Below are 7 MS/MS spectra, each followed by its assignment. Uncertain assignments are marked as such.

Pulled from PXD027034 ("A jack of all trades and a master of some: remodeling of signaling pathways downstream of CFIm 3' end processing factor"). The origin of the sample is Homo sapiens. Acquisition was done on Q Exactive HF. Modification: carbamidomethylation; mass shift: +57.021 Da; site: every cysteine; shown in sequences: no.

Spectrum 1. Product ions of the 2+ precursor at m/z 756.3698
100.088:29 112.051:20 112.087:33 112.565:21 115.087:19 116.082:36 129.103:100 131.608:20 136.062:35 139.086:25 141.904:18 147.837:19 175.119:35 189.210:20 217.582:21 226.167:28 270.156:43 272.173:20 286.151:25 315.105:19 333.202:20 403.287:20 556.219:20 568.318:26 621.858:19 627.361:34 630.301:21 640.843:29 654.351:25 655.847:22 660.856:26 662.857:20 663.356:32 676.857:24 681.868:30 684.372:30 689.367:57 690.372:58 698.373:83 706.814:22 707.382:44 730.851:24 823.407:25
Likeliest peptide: unassigned
Observed mass: 1510.725 Da

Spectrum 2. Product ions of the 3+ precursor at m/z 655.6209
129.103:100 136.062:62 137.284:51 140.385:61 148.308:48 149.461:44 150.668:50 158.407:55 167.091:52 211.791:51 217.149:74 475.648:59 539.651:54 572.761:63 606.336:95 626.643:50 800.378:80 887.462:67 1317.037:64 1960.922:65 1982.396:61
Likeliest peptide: no reliable match
Observed mass: 1963.841 Da

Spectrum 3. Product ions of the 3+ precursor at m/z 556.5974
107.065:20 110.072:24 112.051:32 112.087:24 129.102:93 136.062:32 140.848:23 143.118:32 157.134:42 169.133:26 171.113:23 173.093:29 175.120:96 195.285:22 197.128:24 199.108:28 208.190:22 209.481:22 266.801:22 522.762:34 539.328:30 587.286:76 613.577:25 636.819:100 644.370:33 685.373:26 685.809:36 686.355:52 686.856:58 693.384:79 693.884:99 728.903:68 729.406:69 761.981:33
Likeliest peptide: no peptide assigned
Observed mass: 1666.770 Da

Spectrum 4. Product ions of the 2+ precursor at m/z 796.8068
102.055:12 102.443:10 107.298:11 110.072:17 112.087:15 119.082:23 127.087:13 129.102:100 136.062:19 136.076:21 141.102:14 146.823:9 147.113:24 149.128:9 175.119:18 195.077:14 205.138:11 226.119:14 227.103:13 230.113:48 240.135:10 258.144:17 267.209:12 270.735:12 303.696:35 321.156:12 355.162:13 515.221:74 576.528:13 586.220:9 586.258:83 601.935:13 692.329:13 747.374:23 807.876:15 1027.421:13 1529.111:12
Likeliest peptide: no reliable match
Observed mass: 1591.599 Da

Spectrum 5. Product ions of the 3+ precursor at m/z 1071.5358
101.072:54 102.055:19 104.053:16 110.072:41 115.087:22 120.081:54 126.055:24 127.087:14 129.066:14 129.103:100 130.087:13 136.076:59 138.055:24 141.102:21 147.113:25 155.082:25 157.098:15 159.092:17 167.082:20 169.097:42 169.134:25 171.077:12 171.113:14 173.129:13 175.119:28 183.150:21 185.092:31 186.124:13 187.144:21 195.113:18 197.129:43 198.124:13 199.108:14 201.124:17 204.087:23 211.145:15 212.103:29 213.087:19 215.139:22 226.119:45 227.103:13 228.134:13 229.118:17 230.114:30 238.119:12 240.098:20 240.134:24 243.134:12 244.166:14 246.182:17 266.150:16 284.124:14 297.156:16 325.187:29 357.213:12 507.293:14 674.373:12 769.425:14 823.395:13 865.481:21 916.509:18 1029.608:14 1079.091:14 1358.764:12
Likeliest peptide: none found
Observed mass: 3211.586 Da

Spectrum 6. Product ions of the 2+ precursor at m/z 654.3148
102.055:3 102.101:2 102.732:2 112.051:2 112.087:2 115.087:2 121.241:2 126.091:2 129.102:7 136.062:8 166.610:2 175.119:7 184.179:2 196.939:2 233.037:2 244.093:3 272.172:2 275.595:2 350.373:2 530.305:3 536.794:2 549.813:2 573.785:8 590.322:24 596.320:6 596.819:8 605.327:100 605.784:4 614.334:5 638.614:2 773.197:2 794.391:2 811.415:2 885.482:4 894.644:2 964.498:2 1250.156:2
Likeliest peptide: no peptide assigned
Observed mass: 1306.615 Da

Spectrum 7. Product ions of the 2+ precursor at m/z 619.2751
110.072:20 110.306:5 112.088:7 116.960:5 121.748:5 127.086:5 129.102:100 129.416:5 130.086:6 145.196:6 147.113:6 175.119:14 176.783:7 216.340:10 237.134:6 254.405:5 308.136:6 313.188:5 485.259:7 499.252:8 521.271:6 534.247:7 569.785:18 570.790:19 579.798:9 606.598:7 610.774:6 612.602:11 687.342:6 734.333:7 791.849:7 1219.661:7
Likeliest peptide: unassigned
Observed mass: 1236.536 Da